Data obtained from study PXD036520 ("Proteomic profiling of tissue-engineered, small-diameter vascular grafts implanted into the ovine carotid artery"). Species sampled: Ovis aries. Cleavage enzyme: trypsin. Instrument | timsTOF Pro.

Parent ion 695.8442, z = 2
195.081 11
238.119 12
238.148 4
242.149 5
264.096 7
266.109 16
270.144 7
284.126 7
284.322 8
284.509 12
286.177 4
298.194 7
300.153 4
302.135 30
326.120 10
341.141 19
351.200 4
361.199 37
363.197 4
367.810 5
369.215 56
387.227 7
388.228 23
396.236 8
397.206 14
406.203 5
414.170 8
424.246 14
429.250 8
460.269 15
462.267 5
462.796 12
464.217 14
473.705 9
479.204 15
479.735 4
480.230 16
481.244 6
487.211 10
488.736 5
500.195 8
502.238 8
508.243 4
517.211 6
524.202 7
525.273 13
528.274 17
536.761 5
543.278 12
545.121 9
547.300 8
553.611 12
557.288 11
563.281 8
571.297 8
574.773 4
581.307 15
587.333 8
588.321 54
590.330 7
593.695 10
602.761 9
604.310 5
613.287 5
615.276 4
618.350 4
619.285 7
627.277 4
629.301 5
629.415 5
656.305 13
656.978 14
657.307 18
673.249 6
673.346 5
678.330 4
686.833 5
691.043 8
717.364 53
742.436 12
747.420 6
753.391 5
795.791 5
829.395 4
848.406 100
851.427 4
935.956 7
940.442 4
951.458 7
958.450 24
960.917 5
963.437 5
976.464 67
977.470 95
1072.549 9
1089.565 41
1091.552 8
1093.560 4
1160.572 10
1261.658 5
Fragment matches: y2 (361.199) | y3 (460.269) | y4 (588.321) | y5 (717.364) | y6 (848.406) | y7 (976.464) | y7²⁺ (488.736) | y8 (1089.565) | y9 (1160.572) | y10 (1261.658) | b3 (302.135) | b5 (543.278) | y4-NH3 (571.297) | y7-H2O (958.450) | y7-H2O²⁺ (479.735) | y7-NH3²⁺ (480.230) | y8-NH3²⁺ (536.761) | b3-H2O (284.126) | b4-H2O (397.206) | b5-H2O (525.273) | b6-H2O (656.305) | precursor-H2O²⁺ (686.833) | internal LQ (242.149) | internal TAL (286.177) | internal QMEQ (517.211)
Best match: ETALQMEQVWR
Match probability: 99%
PTMs: none
Chemical formula: C60H95N17O19S
Precursor error: +2.0 ppm
Intensity explained: 43%
Cleavages seen: 9 of 10
Precursor neutral mass: 1389.674 Da
Order not shown by the fragments: W10-R11